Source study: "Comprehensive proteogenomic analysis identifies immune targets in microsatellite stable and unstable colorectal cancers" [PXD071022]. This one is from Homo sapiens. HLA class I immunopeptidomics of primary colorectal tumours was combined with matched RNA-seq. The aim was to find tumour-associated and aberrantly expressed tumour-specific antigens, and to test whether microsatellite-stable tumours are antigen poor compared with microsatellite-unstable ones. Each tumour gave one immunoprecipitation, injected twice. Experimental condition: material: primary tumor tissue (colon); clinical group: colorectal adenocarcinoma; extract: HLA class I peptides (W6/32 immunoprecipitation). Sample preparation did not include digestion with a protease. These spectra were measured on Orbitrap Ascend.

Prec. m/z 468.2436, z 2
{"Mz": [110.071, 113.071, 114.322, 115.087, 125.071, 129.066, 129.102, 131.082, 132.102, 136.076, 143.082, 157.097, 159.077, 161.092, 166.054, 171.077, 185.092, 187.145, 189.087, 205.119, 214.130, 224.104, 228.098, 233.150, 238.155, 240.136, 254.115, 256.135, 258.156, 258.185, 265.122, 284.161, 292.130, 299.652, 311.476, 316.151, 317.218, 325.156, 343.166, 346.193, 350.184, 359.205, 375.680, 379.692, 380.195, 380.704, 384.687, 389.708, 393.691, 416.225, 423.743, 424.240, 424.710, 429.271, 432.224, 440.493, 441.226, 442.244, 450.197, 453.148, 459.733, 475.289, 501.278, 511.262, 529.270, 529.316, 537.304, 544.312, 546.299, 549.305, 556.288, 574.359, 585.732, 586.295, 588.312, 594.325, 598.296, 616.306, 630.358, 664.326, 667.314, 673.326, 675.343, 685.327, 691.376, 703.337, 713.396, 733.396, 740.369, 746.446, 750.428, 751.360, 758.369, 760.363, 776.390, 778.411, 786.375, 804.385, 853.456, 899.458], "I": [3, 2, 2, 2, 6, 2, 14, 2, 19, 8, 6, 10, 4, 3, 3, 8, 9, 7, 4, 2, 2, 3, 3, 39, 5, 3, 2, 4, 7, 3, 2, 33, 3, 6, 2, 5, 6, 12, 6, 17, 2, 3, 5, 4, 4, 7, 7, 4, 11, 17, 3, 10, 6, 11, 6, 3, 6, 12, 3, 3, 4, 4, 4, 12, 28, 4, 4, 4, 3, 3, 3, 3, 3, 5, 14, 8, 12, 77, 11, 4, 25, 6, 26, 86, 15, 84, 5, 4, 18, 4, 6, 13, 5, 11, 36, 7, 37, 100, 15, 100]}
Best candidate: RTPSSSSTL [99%]
Elemental formula: C37H66N12O16
Matched intensity: 54%
Species: Homo sapiens
Observed mass: 934.473 Da
Order not fixed by the main ion series: R1-T2, P3-S4
Assignments: 132.102 (y(1)), 233.150 (y(2)), 258.156 (b(2)), 442.244 (b(4)), 529.270 (b(5)), 616.306 (b(6)), 703.337 (b(7)), 804.385 (b(8)), 511.262 (b(5)-H2O), 256.135 (b(5)-H2O²⁺), 598.296 (b(6)-H2O), 299.652 (b(6)-H2O²⁺), 685.327 (b(7)-H2O), 343.166 (b(7)-H2O²⁺), 786.375 (b(8)-H2O), 393.691 (b(8)-H2O²⁺), 501.278 (a(5)), 588.312 (a(6)), 675.343 (a(7)), 776.390 (a(8)), 459.733 (p-NH3²⁺), 157.097 (internal PS-CO), 161.092 (internal ST-CO), 171.077 (internal ST-H2O), 185.092 (internal PS), 189.087 (internal ST)